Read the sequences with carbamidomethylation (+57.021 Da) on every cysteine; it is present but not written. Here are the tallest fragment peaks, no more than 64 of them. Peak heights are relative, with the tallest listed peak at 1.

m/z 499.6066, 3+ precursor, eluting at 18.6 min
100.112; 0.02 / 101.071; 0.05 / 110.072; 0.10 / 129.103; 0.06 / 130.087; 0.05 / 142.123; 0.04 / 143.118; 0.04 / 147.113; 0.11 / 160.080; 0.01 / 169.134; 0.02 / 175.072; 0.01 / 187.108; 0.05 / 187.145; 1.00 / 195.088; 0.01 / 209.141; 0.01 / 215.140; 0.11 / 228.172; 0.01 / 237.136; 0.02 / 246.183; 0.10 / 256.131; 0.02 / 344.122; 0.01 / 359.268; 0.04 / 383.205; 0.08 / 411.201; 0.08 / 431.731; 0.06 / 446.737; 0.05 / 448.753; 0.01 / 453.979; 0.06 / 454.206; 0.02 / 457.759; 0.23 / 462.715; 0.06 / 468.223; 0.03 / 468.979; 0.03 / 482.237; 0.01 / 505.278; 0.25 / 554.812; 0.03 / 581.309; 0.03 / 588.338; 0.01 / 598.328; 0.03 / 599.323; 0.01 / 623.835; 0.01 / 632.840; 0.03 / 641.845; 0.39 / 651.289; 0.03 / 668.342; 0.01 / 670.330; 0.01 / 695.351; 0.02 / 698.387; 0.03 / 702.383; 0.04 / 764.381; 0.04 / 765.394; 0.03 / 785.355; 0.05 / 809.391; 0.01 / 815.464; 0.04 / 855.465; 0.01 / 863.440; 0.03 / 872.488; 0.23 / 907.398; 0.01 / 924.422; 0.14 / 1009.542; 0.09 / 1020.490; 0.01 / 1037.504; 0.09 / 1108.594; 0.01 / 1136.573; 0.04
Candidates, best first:
- TISSVHGLNNDIVK [firm, 99%]
Modifications: none
Chemical formula: C64H109N19O22
Calculated mass: 1495.7995 Da
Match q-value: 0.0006
Source protein: Cytosolic carboxypeptidase 1 (AGTPBP1, Q9UPW5)
Neutral mass: 1495.798 Da
Stretches of unproven order: N10-D11
Labelled peaks: [(110.07, "imm(H)"), (129.10, "y1-H2O"), (130.09, "y1-NH3"), (147.11, "y1"), (175.07, "internal SS"), (187.11, "internal SV"), (187.15, "a2"), (195.09, "internal HG"), (209.14, "internal VH-CO"), (215.14, "b2"), (228.17, "y2-H2O"), (237.14, "internal VH"), (246.18, "y2"), (344.12, "internal NND"), (359.27, "y3"), (411.20, "internal SSVH"), (446.74, "b9-NH3++"), (505.28, "y9++"), (554.81, "y10++"), (588.34, "y5"), (598.33, "y11++"), (632.84, "y12-H2O++"), (641.85, "y12++"), (698.39, "y13++"), (702.38, "y6"), (815.46, "y7"), (855.47, "y8-NH3"), (872.49, "y8"), (1009.54, "y9")]

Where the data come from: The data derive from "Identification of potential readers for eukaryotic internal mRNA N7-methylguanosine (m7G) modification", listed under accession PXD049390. This one is from Homo sapiens. Sample details: strain: HepG2; material: cell lysate; extract: biotinylated RNA probe streptavidin pull-down; fraction: gel band 02. Cleavage enzyme: trypsin. The peptides were measured on Orbitrap Fusion Lumos.